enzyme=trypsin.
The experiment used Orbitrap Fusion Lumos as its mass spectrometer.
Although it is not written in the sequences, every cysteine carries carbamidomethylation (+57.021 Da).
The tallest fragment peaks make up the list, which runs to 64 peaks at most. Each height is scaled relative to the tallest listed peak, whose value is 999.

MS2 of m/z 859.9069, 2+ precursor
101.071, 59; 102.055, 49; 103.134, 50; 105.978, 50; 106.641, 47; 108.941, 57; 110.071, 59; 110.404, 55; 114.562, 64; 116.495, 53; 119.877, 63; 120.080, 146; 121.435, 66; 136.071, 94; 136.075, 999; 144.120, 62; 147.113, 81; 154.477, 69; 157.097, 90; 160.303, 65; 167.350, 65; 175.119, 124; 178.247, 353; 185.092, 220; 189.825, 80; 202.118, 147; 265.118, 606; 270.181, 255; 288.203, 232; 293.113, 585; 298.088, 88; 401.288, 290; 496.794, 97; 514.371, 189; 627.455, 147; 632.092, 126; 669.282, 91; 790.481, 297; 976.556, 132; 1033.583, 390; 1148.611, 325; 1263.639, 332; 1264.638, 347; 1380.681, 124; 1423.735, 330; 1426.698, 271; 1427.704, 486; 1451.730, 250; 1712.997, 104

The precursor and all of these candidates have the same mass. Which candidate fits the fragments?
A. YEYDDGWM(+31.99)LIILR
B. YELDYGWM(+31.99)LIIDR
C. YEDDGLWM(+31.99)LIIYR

A: YEYDDGWM(+31.99)LIILR. Matching the b and y ions to the spectrum gives 12 for A, 3 for B and 3 for C.

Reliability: 85%
Matched peaks:
immonium E 102.055
immonium Y 136.075
y1+ 175.119
a2+ 265.118
y2+ 288.203
b2+ 293.113
y3+ 401.288
y4+ 514.371
y5+ 627.455
y6+ 790.481
y7+ 976.556
y8+ 1033.583
y9+ 1148.611
y10+ 1263.639
y10+ iso1 1264.638
y11+ 1426.698